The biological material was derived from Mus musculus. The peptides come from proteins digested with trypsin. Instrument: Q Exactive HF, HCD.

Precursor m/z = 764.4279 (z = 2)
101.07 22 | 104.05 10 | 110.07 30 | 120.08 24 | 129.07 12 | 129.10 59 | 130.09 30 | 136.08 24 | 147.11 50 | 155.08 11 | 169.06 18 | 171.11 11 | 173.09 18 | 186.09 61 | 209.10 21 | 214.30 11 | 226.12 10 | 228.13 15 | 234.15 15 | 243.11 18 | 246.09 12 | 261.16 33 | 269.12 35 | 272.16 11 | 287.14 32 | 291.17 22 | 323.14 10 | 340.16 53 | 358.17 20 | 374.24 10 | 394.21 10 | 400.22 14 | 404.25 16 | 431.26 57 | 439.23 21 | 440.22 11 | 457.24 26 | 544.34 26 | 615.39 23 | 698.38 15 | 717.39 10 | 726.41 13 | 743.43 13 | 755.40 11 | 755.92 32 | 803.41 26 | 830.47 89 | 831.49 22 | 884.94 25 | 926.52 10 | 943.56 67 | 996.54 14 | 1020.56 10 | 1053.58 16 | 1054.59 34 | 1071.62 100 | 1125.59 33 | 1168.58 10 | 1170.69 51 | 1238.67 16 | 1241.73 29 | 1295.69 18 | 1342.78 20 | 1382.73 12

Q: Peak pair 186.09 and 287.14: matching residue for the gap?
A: The gap equals 101.05 and corresponds to threonine (T), which has a residue mass of 101.05.

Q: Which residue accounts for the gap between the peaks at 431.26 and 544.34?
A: Here the gap is 113.08, a match for leucine or isoleucine (L/I) with its residue mass of 113.08.

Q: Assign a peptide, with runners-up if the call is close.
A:
- GQTAVQISQALGLNK, near certain

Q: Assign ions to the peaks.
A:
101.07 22 imm Q | 104.05 10 ? | 110.07 30 ? | 120.08 24 ? | 129.07 12 ? | 129.10 59 y1-H2O | 130.09 30 y1-NH3 | 136.08 24 ? | 147.11 50 y1 | 155.08 11 internal TA-H2O | 169.06 18 b2-NH3 | 171.11 11 internal AV | 173.09 18 internal TA | 186.09 61 b2 | 209.10 21 ? | 214.30 11 ? | 226.12 10 ? | 228.13 15 internal VQ | 234.15 15 ? | 243.11 18 ? | 246.09 12 ? | 261.16 33 y2 | 269.12 35 b3-H2O | 272.16 11 internal TAV | 287.14 32 b3 | 291.17 22 ? | 323.14 10 ? | 340.16 53 b4-H2O | 358.17 20 b4 | 374.24 10 y3 | 394.21 10 ? | 400.22 14 internal QTAV | 404.25 16 ? | 431.26 57 y4 | 439.23 21 b5-H2O | 440.22 11 b5-NH3 | 457.24 26 b5 | 544.34 26 y5 | 615.39 23 y6 | 698.38 15 b7 | 717.39 10 ? | 726.41 13 ? | 743.43 13 ? | 755.40 11 ? | 755.92 32 p-NH3++ | 803.41 26 ? | 830.47 89 y8 | 831.49 22 ? | 884.94 25 ? | 926.52 10 ? | 943.56 67 y9 | 996.54 14 ? | 1020.56 10 ? | 1053.58 16 ? | 1054.59 34 y10-NH3 | 1071.62 100 y10 | 1125.59 33 ? | 1168.58 10 ? | 1170.69 51 y11 | 1238.67 16 ? | 1241.73 29 y12 | 1295.69 18 ? | 1342.78 20 y13 | 1382.73 12 ?

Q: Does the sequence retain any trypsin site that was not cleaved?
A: Count: 0.

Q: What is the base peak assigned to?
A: The peak at m/z 1071.62 is y10: the last 10 residues (QISQALGLNK), charge 1+.